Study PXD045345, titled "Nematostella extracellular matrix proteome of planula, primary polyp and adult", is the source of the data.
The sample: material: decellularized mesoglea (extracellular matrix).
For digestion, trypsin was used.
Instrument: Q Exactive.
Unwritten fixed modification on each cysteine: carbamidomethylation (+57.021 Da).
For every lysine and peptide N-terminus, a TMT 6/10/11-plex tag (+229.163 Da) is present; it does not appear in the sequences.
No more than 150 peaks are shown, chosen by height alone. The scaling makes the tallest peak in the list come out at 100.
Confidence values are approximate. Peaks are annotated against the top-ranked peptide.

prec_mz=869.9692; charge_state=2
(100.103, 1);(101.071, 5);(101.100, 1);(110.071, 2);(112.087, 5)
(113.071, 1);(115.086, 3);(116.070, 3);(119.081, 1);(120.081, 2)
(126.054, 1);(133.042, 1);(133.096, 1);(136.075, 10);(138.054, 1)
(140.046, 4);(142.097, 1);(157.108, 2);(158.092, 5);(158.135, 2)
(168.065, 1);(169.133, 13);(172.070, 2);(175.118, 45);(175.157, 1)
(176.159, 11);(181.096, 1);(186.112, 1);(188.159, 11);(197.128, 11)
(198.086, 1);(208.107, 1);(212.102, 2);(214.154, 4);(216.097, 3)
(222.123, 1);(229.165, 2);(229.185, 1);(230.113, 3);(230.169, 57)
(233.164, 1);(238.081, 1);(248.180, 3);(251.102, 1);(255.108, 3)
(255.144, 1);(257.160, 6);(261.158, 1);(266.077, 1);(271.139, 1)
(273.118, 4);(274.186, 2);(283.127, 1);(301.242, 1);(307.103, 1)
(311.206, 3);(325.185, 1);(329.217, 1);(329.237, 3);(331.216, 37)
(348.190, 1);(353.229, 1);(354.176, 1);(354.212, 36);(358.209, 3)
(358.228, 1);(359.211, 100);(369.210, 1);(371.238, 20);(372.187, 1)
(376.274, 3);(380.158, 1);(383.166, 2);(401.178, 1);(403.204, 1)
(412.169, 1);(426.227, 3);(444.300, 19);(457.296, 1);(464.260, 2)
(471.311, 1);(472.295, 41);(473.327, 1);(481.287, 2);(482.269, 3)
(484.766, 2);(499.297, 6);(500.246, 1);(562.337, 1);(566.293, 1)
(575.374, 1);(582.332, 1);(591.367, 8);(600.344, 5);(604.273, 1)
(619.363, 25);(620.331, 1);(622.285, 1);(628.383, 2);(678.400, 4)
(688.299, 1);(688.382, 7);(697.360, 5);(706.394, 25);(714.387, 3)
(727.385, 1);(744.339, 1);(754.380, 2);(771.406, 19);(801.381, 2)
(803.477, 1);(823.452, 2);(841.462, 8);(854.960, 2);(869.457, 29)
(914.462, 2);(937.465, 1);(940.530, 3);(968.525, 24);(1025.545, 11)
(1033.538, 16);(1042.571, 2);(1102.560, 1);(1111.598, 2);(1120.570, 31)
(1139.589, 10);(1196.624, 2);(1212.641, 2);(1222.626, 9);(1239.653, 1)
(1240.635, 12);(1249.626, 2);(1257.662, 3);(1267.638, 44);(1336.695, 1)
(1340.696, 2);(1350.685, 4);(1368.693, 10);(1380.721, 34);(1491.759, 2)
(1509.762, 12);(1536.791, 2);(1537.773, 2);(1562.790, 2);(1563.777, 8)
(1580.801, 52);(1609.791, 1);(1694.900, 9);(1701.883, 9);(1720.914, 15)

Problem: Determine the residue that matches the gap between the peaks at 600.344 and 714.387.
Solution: Gap 114.043: asparagine (N), residue mass 114.043.

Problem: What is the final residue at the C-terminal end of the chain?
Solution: That is arginine (R).

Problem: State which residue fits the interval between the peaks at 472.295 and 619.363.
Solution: Observed difference: 147.068. Matching residue: phenylalanine (F). Residue mass: 147.068.

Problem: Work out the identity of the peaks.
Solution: 175.118 [y1 +R], 274.186 [y2 +V], 371.238 [y3 +P], 499.297 [y4 +Q], 600.344 [y5 +T], 714.387 [y6 +N], 771.406 [y7 +G], 1033.538 [y9 +YV], 1120.570 [y10 +S], 1267.638 [y11 +F], 1380.721 [y12 +I], 359.211 [b1 +E], 472.295 [b2 +I], 619.363 [b3 +F], 706.394 [b4 +S], 968.525 [b6 +YV], 1025.545 [b7 +G], 1139.589 [b8 +N], 1240.635 [b9 +T], 1368.693 [b10 +Q], 157.108 [y1-H2O], 158.092 [y1-NH3], 257.160 [y2-NH3], 353.229 [y3-H2O], 354.212 [y3-NH3], 481.287 [y4-H2O], 482.269 [y4-NH3], 582.332 [y5-H2O], 697.360 [y6-NH3], 754.380 [y7-NH3], 1102.560 [y10-H2O], 1249.626 [y11-H2O], 688.382 [b4-H2O], 1222.626 [b9-H2O], 1350.685 [b10-H2O], 331.216 [a1], 444.300 [a2], 591.367 [a3], 678.400 [a4], 940.530 [a6], 1111.598 [a8], 1212.641 [a9], 1340.696 [a10], 169.133 [internal PV-CO], 172.070 [internal GN], 197.128 [internal PV], 198.086 [internal NT-H2O], 212.102 [internal TQ-H2O], 216.097 [internal NT], 230.113 [internal TQ], 233.164 [internal IF-CO], 251.102 [internal SY], 255.108 [internal GNT-H2O], 261.158 [internal IF], 271.139 [internal VGN], 273.118 [internal GNT], 325.185 [internal QPV], 348.190 [internal IFS], 372.187 [internal VGNT], 401.178 [internal GNTQ], 101.071 [imm Q], 112.087 [imm R-NH3], 120.081 [imm F], 136.075 [imm Y], 230.169 [cleaved tag]

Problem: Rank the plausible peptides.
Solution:
1) EIFSYVGNTQPVR, 99%

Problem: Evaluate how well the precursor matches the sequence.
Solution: The calculated m/z is 869.9699, so the error is -0.8 ppm.